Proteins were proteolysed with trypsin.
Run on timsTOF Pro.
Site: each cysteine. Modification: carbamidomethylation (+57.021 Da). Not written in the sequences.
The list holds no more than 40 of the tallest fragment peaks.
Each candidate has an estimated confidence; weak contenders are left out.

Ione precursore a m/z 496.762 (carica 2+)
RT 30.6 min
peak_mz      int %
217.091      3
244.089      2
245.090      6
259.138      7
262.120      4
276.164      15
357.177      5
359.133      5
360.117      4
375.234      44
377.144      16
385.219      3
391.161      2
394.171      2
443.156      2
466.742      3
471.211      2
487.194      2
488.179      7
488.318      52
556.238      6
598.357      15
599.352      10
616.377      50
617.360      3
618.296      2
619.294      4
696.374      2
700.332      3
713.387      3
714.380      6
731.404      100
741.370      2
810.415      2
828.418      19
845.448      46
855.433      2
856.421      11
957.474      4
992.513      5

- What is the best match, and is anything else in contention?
  FNDQLVTR
Chance of being right: 99%
Next best: -

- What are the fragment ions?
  {"b2-NH3": 245.09, "y2-NH3": 259.14, "b2": 262.12, "y2": 276.16, "internal DQL": 357.18, "b3-H2O": 359.13, "b3-NH3": 360.12, "y3": 375.23, "b3": 377.14, "b4-H2O": 487.19, "b4-NH3": 488.18, "y4": 488.32, "y5-NH3": 599.35, "y5": 616.38, "b6-NH3": 700.33, "y6-H2O": 713.39, "y6-NH3": 714.38, "y6": 731.40, "y7-NH3": 828.42, "y7": 845.45, "parent": 992.51}

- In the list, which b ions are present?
  b2 and b3.

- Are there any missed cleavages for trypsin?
  Zero missed sites.